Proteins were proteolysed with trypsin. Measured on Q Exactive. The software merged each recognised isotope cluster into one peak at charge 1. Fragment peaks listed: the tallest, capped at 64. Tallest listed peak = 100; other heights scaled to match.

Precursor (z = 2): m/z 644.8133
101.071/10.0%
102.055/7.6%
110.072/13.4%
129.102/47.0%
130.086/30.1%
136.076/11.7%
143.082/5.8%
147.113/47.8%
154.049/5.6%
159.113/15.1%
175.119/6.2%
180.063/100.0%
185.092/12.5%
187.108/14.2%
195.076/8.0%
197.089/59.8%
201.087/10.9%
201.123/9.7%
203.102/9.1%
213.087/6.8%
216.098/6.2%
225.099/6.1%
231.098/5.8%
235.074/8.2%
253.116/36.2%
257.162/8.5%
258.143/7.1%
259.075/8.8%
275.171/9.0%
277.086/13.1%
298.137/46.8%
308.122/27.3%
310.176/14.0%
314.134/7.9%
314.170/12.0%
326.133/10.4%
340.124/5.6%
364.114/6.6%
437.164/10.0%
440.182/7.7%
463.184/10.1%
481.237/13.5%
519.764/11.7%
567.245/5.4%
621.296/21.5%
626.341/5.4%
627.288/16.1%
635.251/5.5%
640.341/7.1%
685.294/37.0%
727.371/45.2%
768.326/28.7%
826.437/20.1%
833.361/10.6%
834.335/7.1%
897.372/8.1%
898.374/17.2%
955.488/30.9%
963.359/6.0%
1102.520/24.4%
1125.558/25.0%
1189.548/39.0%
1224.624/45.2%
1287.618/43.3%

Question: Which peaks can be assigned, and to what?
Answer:
147.113  y1 +K
275.171  y2 +Q
640.341  y5 +HDL
727.371  y6 +S
826.437  y7 +V
955.488  y8 +E
1102.520  y9 +M[Oxidation]
1189.548  y10 +S
187.108  b2 +VS
463.184  b4 +M[Oxidation]E
129.102  y1-H2O
130.086  y1-NH3
257.162  y2-H2O
258.143  y2-NH3
1125.558  y10-CH4SO
768.326  b7-H2O
159.113  a2
340.124  internal SHD
364.114  internal SM[Oxidation]E
101.071  Q immonium
102.055  E immonium
110.072  H immonium

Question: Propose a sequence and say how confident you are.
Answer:
#1 VSM[Oxidation]EVSHDLQK (confidence 99%)

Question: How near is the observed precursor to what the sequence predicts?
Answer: Calculation gives m/z 644.8137, hence an error of -0.7 ppm.

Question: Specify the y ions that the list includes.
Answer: y1, y2, y5, y6, y7, y8, y9 and y10.

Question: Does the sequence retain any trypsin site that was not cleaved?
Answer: The peptide contains none.